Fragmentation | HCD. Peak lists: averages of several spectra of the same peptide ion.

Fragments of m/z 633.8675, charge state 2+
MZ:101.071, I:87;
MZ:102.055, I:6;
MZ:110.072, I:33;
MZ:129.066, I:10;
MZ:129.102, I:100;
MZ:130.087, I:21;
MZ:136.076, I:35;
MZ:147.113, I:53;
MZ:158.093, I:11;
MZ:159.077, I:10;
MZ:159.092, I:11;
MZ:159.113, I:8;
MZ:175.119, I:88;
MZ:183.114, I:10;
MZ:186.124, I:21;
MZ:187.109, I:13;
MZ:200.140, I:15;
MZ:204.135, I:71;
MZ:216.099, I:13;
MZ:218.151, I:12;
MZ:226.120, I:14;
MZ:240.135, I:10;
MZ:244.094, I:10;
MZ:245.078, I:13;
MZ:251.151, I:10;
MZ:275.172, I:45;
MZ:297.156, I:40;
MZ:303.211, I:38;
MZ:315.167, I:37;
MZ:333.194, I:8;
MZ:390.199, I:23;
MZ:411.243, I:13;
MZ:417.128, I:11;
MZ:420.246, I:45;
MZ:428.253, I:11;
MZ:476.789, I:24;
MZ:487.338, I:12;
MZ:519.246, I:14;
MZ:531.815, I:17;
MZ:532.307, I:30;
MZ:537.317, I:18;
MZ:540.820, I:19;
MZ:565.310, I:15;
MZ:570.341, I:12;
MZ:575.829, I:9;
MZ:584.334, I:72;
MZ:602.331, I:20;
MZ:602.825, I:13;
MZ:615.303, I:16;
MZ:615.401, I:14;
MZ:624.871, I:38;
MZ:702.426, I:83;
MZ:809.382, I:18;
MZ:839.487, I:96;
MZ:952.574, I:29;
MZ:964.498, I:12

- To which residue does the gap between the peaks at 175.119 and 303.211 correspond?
  The spacing comes out at 128.092. That corresponds to lysine (K), residue mass 128.095.

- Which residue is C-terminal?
  R = arginine.

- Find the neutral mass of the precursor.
  The value is 1265.720 Da, the product of (m/z − 1.00728) and 2.

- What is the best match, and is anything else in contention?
  * VSQLHSQAIKR (confidence 99%)

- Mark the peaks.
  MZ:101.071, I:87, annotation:immonium Q;
MZ:102.055, I:6, annotation:n/a;
MZ:110.072, I:33, annotation:immonium H;
MZ:129.066, I:10, annotation:n/a;
MZ:129.102, I:100, annotation:n/a;
MZ:130.087, I:21, annotation:n/a;
MZ:136.076, I:35, annotation:n/a;
MZ:147.113, I:53, annotation:n/a;
MZ:158.093, I:11, annotation:y1-NH3;
MZ:159.077, I:10, annotation:n/a;
MZ:159.092, I:11, annotation:n/a;
MZ:159.113, I:8, annotation:a2;
MZ:175.119, I:88, annotation:y1;
MZ:183.114, I:10, annotation:n/a;
MZ:186.124, I:21, annotation:n/a;
MZ:187.109, I:13, annotation:b2;
MZ:200.140, I:15, annotation:n/a;
MZ:204.135, I:71, annotation:n/a;
MZ:216.099, I:13, annotation:int SQ;
MZ:218.151, I:12, annotation:n/a;
MZ:226.120, I:14, annotation:n/a;
MZ:240.135, I:10, annotation:n/a;
MZ:244.094, I:10, annotation:n/a;
MZ:245.078, I:13, annotation:n/a;
MZ:251.151, I:10, annotation:int LH;
MZ:275.172, I:45, annotation:n/a;
MZ:297.156, I:40, annotation:b3-H2O;
MZ:303.211, I:38, annotation:y2;
MZ:315.167, I:37, annotation:b3;
MZ:333.194, I:8, annotation:n/a;
MZ:390.199, I:23, annotation:n/a;
MZ:411.243, I:13, annotation:y7-H2O^2;
MZ:417.128, I:11, annotation:n/a;
MZ:420.246, I:45, annotation:y7^2;
MZ:428.253, I:11, annotation:b4;
MZ:476.789, I:24, annotation:y8^2;
MZ:487.338, I:12, annotation:y4;
MZ:519.246, I:14, annotation:n/a;
MZ:531.815, I:17, annotation:y9-H2O^2;
MZ:532.307, I:30, annotation:y9-NH3^2;
MZ:537.317, I:18, annotation:a5;
MZ:540.820, I:19, annotation:y9^2;
MZ:565.310, I:15, annotation:b5;
MZ:570.341, I:12, annotation:n/a;
MZ:575.829, I:9, annotation:n/a;
MZ:584.334, I:72, annotation:y10^2;
MZ:602.331, I:20, annotation:n/a;
MZ:602.825, I:13, annotation:n/a;
MZ:615.303, I:16, annotation:n/a;
MZ:615.401, I:14, annotation:y5;
MZ:624.871, I:38, annotation:precursor-H2O^2;
MZ:702.426, I:83, annotation:y6;
MZ:809.382, I:18, annotation:n/a;
MZ:839.487, I:96, annotation:y7;
MZ:952.574, I:29, annotation:y8;
MZ:964.498, I:12, annotation:n/a